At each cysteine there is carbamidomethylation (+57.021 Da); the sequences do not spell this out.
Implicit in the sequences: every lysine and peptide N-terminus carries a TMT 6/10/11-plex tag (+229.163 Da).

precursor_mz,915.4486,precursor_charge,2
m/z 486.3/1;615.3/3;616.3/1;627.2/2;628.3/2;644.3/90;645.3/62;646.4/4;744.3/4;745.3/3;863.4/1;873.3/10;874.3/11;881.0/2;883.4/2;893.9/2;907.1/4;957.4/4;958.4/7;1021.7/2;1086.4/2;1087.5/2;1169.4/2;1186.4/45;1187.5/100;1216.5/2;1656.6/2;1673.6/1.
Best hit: GAQEEEPTDPQLMR, probability 90%
PTMs: only the fixed ones; Calculated mass: 1828.8828 Da; Explained intensity: 44%; Cleavages seen: 4 of 13; Species: Mus musculus; Stretches of unproven order: G1-E4, P7-D9, P10-R14
Explained peaks: b4 = 615.3, b4 isotope = 616.3, y5-NH3 = 627.2, y5 = 644.3, b5 = 744.3, b6 = 873.3, precursor-NH3++ = 907.1, y8 = 957.4, y9 = 1086.4, b9 = 1186.4

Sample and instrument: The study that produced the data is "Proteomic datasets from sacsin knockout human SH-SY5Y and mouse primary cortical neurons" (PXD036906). Biological source: Mus musculus. Digestion of the proteins employed trypsin. Spectra were acquired by CID fragmentation. Expect fragment mass errors of up to 0.5 m/z.